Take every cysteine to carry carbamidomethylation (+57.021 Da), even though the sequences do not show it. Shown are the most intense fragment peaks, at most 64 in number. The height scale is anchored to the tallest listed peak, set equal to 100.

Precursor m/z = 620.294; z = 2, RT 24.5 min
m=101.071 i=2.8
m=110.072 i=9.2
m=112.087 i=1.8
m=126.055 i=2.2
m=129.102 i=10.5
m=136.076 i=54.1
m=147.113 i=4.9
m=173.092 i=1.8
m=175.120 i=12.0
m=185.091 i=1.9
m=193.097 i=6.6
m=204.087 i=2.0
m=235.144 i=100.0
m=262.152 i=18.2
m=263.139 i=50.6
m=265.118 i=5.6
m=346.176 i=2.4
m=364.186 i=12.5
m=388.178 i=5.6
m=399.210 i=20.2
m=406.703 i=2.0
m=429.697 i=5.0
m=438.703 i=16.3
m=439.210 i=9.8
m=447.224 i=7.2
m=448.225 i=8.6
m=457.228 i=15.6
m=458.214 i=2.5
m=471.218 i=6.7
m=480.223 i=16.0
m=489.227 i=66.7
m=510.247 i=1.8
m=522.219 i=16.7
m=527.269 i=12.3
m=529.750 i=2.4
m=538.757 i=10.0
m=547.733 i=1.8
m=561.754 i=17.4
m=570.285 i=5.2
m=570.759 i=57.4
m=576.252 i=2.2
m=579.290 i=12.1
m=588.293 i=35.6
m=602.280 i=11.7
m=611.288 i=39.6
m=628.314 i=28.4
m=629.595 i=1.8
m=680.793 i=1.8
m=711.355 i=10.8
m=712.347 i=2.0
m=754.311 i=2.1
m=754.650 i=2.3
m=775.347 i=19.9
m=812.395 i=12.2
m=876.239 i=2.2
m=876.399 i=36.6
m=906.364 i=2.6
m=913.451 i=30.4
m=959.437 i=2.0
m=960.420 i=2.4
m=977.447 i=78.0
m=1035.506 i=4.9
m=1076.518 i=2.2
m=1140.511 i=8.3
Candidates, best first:
* VYTTM(ox)TQHSR (prob. 99%)
Calculated monoisotopic mass: 1238.5714 Da; Explained intensity: 87%; Bonds covered: 9 of 9; Stretches of unproven order: none
Peak identities: 101.071 Q immonium | 110.072 H immonium | 112.087 R-NH3 immonium | 136.076 Y immonium | 175.120 y(1) | 235.144 a(2) | 262.152 y(2) | 263.139 b(2) | 265.118 int(YT) | 346.176 b(3)-H2O | 364.186 b(3) | 388.178 y(6)^2 | 399.210 y(3) | 406.703 y(7)-CH4SO^2 | 429.697 y(7)-H2O^2 | 438.703 y(7)^2 | 447.224 b(4)-H2O | 457.228 y(8)-CH4SO^2 | 480.223 y(8)-H2O^2 | 489.227 y(8)^2 | 510.247 y(4)-NH3 | 527.269 y(4) | 538.757 y(9)-CH4SO^2 | 561.754 y(9)-H2O^2 | 570.759 y(9)^2 | 588.293 precursor-CH4SO^2 | 611.288 precursor-H2O^2 | 628.314 y(5) | 711.355 y(6)-CH4SO | 775.347 y(6) | 812.395 y(7)-CH4SO | 876.399 y(7) | 913.451 y(8)-CH4SO | 959.437 y(8)-H2O | 960.420 b(8)-H2O | 977.447 y(8) | 1076.518 y(9)-CH4SO | 1140.511 y(9)

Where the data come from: Origin (species): Homo sapiens. Sample conditions: material: glioblastoma cell line cells. The peptide ions were fragmented by HCD.